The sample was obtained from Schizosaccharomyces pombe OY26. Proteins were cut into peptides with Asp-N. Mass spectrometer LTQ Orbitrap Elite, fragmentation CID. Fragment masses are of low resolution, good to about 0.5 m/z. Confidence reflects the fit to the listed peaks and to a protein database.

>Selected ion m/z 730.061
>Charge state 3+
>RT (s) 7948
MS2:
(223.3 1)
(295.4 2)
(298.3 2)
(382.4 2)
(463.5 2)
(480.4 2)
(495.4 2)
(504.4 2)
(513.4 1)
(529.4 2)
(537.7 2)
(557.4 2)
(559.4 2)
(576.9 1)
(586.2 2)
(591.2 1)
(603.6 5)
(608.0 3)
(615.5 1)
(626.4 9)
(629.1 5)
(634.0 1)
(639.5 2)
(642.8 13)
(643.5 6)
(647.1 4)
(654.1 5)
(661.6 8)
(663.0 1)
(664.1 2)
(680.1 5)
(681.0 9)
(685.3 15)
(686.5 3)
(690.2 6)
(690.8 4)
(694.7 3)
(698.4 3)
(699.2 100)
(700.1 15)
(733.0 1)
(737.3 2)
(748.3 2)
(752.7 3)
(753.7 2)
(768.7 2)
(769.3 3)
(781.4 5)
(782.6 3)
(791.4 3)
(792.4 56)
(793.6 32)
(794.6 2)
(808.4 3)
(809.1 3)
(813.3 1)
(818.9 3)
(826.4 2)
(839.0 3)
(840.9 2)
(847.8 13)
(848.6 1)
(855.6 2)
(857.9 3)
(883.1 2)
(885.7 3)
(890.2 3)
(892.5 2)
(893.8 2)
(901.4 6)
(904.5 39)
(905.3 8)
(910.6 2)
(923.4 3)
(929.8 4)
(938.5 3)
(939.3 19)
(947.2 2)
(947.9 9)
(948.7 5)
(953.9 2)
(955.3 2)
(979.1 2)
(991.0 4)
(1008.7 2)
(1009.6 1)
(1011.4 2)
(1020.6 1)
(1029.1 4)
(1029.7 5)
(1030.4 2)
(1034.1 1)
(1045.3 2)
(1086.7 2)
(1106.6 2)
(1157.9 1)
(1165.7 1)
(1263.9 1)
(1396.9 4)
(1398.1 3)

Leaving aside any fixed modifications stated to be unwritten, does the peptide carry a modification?
Reportable modification: yes; carbamidomethylation on C2.

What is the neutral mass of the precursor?
Result 2187.161 Da; calc: (m/z − 1.00728) × 3.

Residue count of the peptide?
Residue count: 20.

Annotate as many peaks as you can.
792.4	y_7
752.7	y_13++
685.3	b_7
699.2	b_13++
847.8	b_16++
904.5	b_17++
947.9	b_18++
1029.1	b_19++
939.3	b_18-NH3++
686.5	b_7 13C
793.6	y_7 13C

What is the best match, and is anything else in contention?
#1 DC[Carbamidomethyl]LPAGAVETRLIPSLISYL, 99%